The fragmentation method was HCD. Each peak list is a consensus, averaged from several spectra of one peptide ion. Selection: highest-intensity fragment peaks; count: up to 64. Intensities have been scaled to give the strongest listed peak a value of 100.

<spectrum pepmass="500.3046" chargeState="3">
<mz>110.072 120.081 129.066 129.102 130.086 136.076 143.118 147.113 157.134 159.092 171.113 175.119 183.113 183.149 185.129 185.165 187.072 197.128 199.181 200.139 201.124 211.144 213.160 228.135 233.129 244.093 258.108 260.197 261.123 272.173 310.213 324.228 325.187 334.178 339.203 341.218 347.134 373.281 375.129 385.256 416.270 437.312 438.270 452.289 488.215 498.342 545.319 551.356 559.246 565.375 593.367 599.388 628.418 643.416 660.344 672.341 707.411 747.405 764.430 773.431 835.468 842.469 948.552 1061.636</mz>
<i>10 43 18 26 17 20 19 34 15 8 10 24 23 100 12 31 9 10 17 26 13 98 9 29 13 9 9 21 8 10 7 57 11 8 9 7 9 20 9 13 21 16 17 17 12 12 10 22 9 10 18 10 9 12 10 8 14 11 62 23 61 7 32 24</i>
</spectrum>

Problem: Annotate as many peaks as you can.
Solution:
129.07 b2
129.10 y1-18
130.09 y1-17
136.08 immonium Y
147.11 y1
200.14 a3
228.14 b3
260.20 y2
310.21 internal VPI
324.23 internal PII
325.19 b4
334.18 internal GYL
373.28 y3
437.31 internal PIIL
438.27 b5
551.36 b6
565.38 internal PIILAG
593.37 y5
707.41 y6
747.41 y7-17
764.43 y7
835.47 y8
948.55 y9
1061.64 y10

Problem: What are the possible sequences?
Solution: GAVPIILAGNGYLLK 99%

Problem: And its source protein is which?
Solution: Succinate semialdehyde dehydrogenase [NAD(P)+] Sad (sad, P76149), residues 146 to 160.

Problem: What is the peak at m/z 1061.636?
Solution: m/z 1061.636 is y10: the last 10 residues (ILAGNGYLLK), charge 1+.

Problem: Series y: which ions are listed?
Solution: y1, y2, y3, y5, y6, y7, y8, y9 and y10.

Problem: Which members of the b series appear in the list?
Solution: b2, b3, b4, b5 and b6.